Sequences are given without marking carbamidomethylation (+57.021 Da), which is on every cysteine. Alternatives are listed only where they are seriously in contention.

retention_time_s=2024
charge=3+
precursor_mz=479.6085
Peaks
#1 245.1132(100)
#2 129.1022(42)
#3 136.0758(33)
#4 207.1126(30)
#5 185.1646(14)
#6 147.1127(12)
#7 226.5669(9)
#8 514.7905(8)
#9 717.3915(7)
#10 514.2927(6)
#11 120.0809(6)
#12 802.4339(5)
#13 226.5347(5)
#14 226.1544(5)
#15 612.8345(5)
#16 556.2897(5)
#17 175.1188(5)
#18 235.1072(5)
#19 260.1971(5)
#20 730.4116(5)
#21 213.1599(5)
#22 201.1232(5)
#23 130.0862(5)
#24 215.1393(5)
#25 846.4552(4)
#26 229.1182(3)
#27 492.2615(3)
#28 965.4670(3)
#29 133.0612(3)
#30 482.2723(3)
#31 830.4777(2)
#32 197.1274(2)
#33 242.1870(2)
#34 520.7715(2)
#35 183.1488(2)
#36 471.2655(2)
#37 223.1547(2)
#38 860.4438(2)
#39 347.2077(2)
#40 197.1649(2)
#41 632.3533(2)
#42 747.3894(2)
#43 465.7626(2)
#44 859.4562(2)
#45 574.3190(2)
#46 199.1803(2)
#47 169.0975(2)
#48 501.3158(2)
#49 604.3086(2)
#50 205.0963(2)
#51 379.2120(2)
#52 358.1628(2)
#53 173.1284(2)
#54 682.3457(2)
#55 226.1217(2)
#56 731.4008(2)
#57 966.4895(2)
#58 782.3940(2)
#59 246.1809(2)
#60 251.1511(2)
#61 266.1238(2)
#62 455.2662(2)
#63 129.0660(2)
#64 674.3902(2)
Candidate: LVIAGHVDEKDLK
Certainty: confident, 99%
PTMs: none
Theoretical neutral mass: 1435.8035 Da
Mass error: +0.1 ppm
Explained intensity: 26%
Bond coverage: 8 of 12
Protein: Zn-dependent peptidase (Ferpe_0192, H9UA00)
Position in protein: 195-207
Taxon: Fervidobacterium pennivorans
Precursor neutral mass: 1435.804 Da
Stretches of unproven order: L1-V2, D8-D11
Explained peaks: [(147.1127, "y(1) +K"), (260.1971, "y(2) +L"), (747.3894, "y(6)"), (846.4552, "y(7) +V"), (492.2615, "y(8)^2+ +H"), (520.7715, "y(9)^2+ +G"), (556.2897, "y(10)^2+ +A"), (612.8345, "y(11)^2+ +I"), (213.1599, "b(2) +LV"), (129.1022, "y(1)-18"), (130.0862, "y(1)-17"), (242.1870, "y(2)-18"), (966.4895, "y(8)-17"), (185.1646, "a(2)")]

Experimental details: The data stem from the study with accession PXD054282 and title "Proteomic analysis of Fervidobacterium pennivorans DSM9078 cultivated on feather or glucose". This one is from Fervidobacterium pennivorans DSM 9078. Conditions of this sample: strain: DSM 9078; genome: CP003260. Digestion: trypsin. Measurements were performed with Orbitrap Exploris 480 as the instrument.